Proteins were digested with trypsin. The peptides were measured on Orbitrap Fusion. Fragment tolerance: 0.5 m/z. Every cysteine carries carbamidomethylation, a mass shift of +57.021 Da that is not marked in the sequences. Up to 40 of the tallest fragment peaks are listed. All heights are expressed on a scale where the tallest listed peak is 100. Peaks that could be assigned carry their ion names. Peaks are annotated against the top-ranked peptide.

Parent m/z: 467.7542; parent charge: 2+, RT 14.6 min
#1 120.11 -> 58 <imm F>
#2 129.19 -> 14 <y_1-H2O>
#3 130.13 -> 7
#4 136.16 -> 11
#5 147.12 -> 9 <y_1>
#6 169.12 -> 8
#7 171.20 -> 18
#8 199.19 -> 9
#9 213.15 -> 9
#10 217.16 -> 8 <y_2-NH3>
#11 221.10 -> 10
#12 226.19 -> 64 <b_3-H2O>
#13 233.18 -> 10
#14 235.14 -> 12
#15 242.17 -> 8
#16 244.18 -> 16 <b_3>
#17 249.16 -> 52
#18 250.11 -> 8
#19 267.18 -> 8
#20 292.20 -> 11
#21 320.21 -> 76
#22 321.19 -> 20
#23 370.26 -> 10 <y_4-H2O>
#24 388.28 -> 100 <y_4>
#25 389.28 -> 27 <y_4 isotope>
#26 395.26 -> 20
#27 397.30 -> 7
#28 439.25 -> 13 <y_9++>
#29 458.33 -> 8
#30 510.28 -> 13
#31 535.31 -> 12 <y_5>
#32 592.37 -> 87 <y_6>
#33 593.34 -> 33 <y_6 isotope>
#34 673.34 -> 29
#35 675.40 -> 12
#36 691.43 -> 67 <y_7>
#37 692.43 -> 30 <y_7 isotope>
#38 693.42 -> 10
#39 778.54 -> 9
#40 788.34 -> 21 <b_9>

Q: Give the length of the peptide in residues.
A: Residue count: 10.

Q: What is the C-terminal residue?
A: The residue is lysine (K).

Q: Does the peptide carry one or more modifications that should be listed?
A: No, none.

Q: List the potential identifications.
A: GSVVGFPGSK (high)

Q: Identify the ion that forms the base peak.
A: You are looking at y_4 at m/z 388.28, which corresponds to the last 4 residues (PGSK), charge 1+.

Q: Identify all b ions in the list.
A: b3 and b9.

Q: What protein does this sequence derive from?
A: Glutamate dehydrogenase (Nmar_1312, A9A2G9), residues 274 to 283.